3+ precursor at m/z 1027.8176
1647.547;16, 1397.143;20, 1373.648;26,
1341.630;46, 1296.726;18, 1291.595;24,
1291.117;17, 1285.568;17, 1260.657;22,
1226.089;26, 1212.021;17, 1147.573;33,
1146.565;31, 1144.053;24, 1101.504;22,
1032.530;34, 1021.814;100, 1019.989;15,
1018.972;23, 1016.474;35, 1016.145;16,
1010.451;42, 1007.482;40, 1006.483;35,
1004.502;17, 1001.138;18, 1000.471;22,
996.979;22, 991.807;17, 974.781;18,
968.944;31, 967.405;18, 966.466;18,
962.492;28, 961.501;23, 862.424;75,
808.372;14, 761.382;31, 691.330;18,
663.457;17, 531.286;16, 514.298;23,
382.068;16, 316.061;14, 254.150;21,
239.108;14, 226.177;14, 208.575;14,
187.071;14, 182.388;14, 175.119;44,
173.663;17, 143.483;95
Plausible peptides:
1. GTLQTMM[+15.9949]AENIRDNTELN[+0.9840]AVTTELQDR | 0.55
2. GTLQTM[+15.9949]MAENIRDNTELN[+0.9840]AVTTELQDR | 0.35
Too few site-determining ions to place the modification firmly.
Organism: Caenorhabditis elegans
Marked peaks for the leading candidate: {"p-H2O+++": 1021.814, "y7": 862.424, "y23++": 1341.630, "y1": 175.119, "b18-H2O++": 1016.474, "y9": 1032.530, "y10": 1147.573, "y6": 761.382, "y8": 961.501, "y11": 1260.657, "b20-H2O++": 1101.504, "b3-H2O": 254.150, "y24-NH3++": 1397.143, "y22++": 1291.117, "y4": 531.286}

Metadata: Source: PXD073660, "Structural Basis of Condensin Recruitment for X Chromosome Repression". Sample source (organism): Caenorhabditis elegans. The sample: treatment: BS3 cross-linking; dose: 0.5 mM BS3; extract: in-gel trypsin digest of cross-linked bands. The digestion used trypsin. Mass spectrometer used: Orbitrap Ascend.